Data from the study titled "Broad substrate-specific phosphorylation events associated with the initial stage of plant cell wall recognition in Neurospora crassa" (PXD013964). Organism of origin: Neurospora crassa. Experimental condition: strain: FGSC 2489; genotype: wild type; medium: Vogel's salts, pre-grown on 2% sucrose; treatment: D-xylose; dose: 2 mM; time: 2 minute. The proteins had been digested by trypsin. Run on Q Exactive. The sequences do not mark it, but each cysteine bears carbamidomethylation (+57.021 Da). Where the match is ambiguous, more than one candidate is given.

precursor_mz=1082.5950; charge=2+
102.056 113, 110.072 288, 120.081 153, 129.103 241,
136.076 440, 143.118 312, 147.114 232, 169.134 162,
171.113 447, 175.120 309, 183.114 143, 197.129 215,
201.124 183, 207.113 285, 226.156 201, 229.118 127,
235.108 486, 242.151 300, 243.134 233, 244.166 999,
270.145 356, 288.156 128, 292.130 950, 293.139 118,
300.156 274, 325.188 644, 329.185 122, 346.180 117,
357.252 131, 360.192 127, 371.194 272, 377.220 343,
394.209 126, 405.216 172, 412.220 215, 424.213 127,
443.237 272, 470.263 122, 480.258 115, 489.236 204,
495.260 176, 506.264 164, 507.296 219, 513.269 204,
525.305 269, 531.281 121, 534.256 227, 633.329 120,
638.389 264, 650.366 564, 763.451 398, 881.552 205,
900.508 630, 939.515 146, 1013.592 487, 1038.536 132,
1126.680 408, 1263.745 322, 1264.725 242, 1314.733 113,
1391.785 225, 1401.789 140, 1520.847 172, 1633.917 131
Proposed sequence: STVATALEQHLLHIGLAAYR
Confidence in the match: 99%
Modifications: none
Chemical formula: C97H158N28O28
Backbone bonds with an ion: 12 of 19
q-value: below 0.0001
Protein match: Adenylyl-sulfate kinase (NCU09896, Q7S203)
Position in protein: 38-57
Taxon: Neurospora crassa
Residues whose order the peaks leave open: S1-V3, A4-A6, G15-L16, A17-Y19
What each peak is:
y1	175.120
y4	480.258
y6	650.366
y7	763.451
y8	900.508
y9	1013.592
y10	1126.680
y11	1263.745
y12	1391.785
y13	1520.847
y14	1633.917
b3	288.156
b6	531.281
b10	1038.536
y6-NH3	633.329
b3-H2O	270.145
b6-H2O	513.269
int(GLA)	242.151
int(LEQ)	371.194
immonium E	102.056
immonium H	110.072
immonium Y	136.076